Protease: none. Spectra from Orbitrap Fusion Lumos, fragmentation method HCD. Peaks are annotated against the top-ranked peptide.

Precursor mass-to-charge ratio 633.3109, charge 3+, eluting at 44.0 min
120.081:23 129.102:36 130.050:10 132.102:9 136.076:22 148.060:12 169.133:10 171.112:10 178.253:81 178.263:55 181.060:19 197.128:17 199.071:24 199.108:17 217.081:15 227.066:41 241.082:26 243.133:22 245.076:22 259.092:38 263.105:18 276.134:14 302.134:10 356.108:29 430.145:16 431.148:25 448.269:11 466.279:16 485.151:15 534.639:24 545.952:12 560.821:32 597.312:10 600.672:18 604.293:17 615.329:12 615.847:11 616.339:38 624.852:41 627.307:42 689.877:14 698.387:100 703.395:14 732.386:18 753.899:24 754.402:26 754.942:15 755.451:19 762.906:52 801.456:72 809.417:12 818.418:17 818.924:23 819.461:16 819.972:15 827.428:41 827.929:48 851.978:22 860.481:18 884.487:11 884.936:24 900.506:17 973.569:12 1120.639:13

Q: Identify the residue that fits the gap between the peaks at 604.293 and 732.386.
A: They sit 128.093 apart, and that matches lysine (K) (residue mass 128.095).

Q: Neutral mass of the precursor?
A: In daltons, 1896.911, from (m/z − 1.00728) × 3.

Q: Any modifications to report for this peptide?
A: No modifications to list.

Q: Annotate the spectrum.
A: 698.387 is y11(2+), 762.906 is y12(2+), 827.929 is y13(2+) M+1, 627.307 is precursor-H2O(3+), 624.852 is y10(2+), 827.428 is y13(2+), 227.066 is b2-H2O, 616.339 is y10-NH3(2+), 259.092 is y2-NH3, 560.821 is y9(2+), 356.108 is b3-H2O, 754.402 is y12-NH3(2+), 884.936 is y14(2+), 753.899 is y12-H2O(2+), 818.924 is y13-NH3(2+), 120.081 is F immonium, 245.076 is b2, 732.386 is y6, 860.481 is y7, 604.293 is y5, 818.418 is y13-H2O(2+), 485.151 is b4-H2O, 217.081 is a2, 689.877 is y11-NH3(2+), 276.134 is internal FQ, 1120.639 is y9, 973.569 is y8, 148.060 is y1, 615.847 is y10-H2O(2+), 130.050 is y1-H2O

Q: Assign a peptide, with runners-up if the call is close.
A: EDEEFQFIKKAKEQE (confidence 0.99)

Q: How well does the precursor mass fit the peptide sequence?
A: The deviation from the calculated m/z of 633.3108 is +0.2 ppm.

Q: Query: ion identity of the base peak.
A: m/z 698.387 is labelled y11(2+), which refers to the last 11 residues (FQFIKKAKEQE), charge 2+.